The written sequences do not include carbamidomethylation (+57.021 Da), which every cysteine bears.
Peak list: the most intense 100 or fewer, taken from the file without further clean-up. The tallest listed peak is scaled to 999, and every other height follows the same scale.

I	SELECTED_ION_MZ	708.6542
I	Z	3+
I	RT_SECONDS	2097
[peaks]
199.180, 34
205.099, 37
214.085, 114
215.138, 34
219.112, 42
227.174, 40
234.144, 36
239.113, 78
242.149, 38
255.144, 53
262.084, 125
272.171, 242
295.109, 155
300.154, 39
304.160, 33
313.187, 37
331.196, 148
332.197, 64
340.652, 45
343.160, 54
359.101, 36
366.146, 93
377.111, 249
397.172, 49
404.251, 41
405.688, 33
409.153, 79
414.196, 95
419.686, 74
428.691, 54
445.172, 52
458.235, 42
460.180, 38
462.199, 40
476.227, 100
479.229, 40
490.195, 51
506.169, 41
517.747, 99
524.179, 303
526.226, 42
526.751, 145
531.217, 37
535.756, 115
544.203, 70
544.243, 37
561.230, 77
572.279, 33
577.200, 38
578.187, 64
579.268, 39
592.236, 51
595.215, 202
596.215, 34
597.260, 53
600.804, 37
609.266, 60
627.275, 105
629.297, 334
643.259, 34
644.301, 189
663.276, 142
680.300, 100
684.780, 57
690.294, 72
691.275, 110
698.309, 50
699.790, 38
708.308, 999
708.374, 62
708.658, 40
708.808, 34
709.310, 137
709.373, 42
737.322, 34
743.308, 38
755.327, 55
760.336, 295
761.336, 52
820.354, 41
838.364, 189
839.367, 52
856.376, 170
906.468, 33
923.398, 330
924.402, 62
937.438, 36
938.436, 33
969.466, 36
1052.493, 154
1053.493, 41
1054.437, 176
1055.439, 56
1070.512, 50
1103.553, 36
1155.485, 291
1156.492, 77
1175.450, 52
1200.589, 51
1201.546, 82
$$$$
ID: HTTADATGTITMYMGNGEPR, 0.99
PTMs: none
Formula: C87H138N26O32S2
Calculated mass: 2122.9412 Da
Explained intensity: 44%
Cleavages seen: 14 of 19
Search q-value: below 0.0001
Protein match: alpha-amylase (CTHT_0020660, G0S3D9)
Residues: 464-483
Taxon: Chaetomium thermophilum
Precursor neutral mass: 2122.941 Da
Annotation: y2 (272.171); y4 (458.235); y5 (572.279); y6 (629.297); y7 (760.336); y8 (923.398); y8 2+ (462.199); y9 (1054.437); y10 (1155.485); b2 (239.113); b5 (526.226); b6 (597.260); b7 (698.309); b8 (755.327); b9 (856.376); b9 2+ (428.691); b10 (969.466); b11 (1070.512); b11 2+ (535.756); b12 (1201.546); y2-NH3 (255.144); y7-NH3 (743.308); b7-H2O (680.300); b7-H2O 2+ (340.652); b8-H2O (737.322); b9-H2O (838.364); b9-H2O 2+ (419.686); b10-H2O 2+ (476.227); b11-H2O (1052.493); b11-H2O 2+ (526.751); int. TI (215.138); int. MY (295.109); y7 iso1 (761.336); b9-H2O iso1 (839.367); y8 iso1 (924.402); b11-H2O iso1 (1053.493); y9 iso1 (1055.439); y10 iso1 (1156.492)

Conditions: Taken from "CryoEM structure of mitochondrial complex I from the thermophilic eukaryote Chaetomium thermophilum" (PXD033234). The sample was obtained from Thermochaetoides thermophila. Conditions of this sample: material: purified mitochondrial complex I. Proteolytic enzyme: trypsin. Note that the data were acquired on Orbitrap Fusion Lumos with HCD fragmentation.